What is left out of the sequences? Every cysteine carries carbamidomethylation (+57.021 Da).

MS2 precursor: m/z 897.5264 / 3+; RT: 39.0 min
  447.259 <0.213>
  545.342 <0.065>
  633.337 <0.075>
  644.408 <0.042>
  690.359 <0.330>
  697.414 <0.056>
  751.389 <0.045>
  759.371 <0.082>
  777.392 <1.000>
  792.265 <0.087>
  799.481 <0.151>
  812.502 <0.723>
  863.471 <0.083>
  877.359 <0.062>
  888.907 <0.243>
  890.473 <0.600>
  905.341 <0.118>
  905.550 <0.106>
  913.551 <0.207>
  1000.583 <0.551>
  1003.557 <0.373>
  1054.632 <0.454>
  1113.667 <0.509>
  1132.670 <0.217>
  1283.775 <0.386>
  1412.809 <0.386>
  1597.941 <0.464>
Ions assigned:
- 812.502: y8
- 1000.583: y10
- 1113.667: y11
- 1597.941: y16
- 1054.632: y21^2
- 1412.809: y14
- 1283.775: y13
- 1132.670: y23^2
- 913.551: y9
- 905.550: y18^2
- 863.471: b10-H2O
- 545.342: y5
- 644.408: y6
Shortlist:
- IAAGNGVGQILVGKEGILSTPAVSAVIR - 0.90
Formula: C119H208N34O36
Calculated monoisotopic mass: 2689.5490 Da
Cleavages seen: 12 of 27
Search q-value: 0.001
Measured neutral mass: 2689.557 Da
Residues whose order the peaks leave open: I1-N5, G6-V7, G8-I10, L11-V12, G13-K14, G16-I17, P21-A22, S24-R28

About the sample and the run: Species: Arabidopsis thaliana. Sample details: strain: Col-0; time: 2.5 weeks growth; medium: soil, 16 hour photoperiod. For digestion, trypsin was used. Recorded on Q Exactive.